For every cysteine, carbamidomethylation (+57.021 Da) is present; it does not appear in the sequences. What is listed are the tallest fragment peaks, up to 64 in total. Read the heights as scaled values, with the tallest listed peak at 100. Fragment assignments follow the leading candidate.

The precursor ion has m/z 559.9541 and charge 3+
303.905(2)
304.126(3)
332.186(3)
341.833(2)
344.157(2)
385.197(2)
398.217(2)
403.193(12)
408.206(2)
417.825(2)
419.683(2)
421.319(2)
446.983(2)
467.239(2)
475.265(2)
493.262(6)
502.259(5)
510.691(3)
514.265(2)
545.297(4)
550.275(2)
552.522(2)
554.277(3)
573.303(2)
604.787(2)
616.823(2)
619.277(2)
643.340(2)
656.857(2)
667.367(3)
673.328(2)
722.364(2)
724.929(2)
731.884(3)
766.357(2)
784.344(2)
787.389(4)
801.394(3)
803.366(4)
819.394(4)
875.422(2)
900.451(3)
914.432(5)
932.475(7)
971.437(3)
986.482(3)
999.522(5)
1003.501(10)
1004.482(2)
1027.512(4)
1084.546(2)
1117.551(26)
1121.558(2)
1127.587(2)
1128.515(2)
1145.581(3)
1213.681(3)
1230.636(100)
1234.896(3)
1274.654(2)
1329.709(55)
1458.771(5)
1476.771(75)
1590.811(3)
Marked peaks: y9++ 502.259 | y10-H2O++ 550.275 | p-NH3+++ 554.277 | y14-NH3++ 787.389 | y7+ 819.394 | y8+ 932.475 | y9-NH3+ 986.482 | y9+ 1003.501 | y10+ 1117.551 | y11+ 1230.636 | y12+ 1329.709 | y13-H2O+ 1458.771 | y13+ 1476.771 | y14+ 1590.811
First choice: SNFVLNAISREDQGK (confidence 0.99)
Theoretical neutral mass: 1676.8482 Da; Precursor error: -4.6 ppm; Intensity explained: 69%; Bond coverage: 8 of 14; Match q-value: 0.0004; Measured neutral mass: 1676.840 Da; Order not fixed by the main ion series: S9-K15

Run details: The enzyme used for digestion was trypsin. The peptides were measured on timsTOF Pro.